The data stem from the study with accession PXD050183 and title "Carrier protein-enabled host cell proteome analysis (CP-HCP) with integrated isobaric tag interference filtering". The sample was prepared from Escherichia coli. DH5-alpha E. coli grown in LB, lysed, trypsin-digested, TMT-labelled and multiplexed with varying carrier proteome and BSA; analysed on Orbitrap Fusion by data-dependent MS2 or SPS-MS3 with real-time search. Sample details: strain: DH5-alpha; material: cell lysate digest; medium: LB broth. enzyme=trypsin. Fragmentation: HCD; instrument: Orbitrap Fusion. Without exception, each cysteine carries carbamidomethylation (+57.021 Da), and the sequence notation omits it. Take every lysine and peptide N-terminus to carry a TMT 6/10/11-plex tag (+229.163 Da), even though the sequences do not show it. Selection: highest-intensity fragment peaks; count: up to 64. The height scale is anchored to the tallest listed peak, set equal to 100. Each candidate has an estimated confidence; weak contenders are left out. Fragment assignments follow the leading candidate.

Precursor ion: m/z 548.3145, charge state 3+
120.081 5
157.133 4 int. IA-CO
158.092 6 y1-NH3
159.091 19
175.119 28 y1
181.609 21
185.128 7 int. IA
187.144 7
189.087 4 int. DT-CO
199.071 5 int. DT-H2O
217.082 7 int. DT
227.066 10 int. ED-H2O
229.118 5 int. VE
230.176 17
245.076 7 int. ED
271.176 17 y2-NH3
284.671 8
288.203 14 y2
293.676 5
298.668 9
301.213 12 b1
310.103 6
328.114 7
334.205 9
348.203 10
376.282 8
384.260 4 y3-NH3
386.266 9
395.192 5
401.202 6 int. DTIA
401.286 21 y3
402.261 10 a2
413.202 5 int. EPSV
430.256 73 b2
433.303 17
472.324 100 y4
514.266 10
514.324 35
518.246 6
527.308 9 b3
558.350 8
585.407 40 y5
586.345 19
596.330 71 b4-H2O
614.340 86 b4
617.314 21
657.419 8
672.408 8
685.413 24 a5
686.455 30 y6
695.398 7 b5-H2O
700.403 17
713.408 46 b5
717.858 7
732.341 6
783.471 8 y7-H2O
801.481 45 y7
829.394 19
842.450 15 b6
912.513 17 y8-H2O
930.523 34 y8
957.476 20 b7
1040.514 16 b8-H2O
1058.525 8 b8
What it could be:
  AEPSVEDTIAILR - confident
Elemental formula: C69[13C]4H124N17[15N]O24 | Bond coverage: 12 of 12 | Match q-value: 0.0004 | Protein: Chaperone protein ClpB (clpB, P63285) | Location: 339-351 | Specificity: one end was not made by the enzyme